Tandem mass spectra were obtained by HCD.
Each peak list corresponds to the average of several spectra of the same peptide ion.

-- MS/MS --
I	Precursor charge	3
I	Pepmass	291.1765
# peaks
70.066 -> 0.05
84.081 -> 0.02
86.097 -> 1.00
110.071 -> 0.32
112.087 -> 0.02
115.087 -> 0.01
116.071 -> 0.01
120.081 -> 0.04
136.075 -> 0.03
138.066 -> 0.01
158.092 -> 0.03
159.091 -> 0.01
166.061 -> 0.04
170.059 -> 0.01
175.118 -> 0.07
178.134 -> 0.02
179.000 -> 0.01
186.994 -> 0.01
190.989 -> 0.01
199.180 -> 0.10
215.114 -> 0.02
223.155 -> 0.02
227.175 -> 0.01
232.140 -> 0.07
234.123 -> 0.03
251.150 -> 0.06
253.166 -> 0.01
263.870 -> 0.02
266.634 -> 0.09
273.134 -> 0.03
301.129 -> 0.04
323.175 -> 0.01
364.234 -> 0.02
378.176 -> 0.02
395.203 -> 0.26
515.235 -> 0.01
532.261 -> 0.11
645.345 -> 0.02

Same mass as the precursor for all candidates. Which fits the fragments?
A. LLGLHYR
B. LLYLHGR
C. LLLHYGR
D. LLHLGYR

It is C, LLLHYGR.

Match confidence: confident
Fragment annotation:
175.118: y1
232.140: y2
395.203: y3
532.261: y4
266.634: y4++
645.345: y5
323.175: y5++
227.175: b2
158.092: y1-NH3
215.114: y2-NH3
378.176: y3-NH3
515.235: y4-NH3
199.180: a2
223.155: int. LH-CO
251.150: int. LH
273.134: int. HY-CO
301.129: int. HY
364.234: int. LLH
86.097: imm L/I
110.071: imm H
112.087: imm R-NH3
136.075: imm Y